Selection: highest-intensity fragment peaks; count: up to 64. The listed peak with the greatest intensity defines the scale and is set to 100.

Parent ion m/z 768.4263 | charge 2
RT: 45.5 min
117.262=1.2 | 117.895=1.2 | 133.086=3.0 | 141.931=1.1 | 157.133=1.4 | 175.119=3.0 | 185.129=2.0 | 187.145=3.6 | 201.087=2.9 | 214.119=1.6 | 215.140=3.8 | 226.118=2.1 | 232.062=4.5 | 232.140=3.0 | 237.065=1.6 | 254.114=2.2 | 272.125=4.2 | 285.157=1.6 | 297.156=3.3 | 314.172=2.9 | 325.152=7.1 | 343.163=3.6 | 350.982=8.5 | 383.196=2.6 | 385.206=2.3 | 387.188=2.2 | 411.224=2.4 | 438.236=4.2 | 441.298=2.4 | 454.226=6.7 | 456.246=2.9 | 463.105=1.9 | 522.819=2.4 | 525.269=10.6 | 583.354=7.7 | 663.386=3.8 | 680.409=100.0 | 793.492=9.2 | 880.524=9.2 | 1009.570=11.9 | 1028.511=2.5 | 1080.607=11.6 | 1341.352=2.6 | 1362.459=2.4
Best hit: EAAALAESLPPPTLR
Probability correct: 0.99
Modifications: none; Monoisotopic mass: 1534.8355 Da; Mass error: +1.7 ppm; Explained intensity: 74%; Protein match: Peroxisomal biogenesis factor 39 (PEX39, Q5I0X4); Protein positions: 62-76; Species: Homo sapiens; Observed mass: 1534.838 Da; Residues the ladder does not order: E1-A2, P11-L14
Labelled peaks: 157.133 = int(AL-CO); 175.119 = y(1); 185.129 = int(AL); 187.145 = int(TL-CO); 201.087 = b(2); 214.119 = int(AAA); 215.140 = int(TL); 254.114 = b(3)-H2O; 272.125 = b(3); 314.172 = int(LAE); 325.152 = b(4)-H2O; 343.163 = b(4); 385.206 = int(ALAE); 438.236 = b(5)-H2O; 456.246 = b(5); 583.354 = y(5); 663.386 = y(6)-NH3; 680.409 = y(6); 793.492 = y(7); 880.524 = y(8); 1009.570 = y(9); 1080.607 = y(10)

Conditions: Organism of origin: Homo sapiens. For these spectra the fragmentation method was HCD.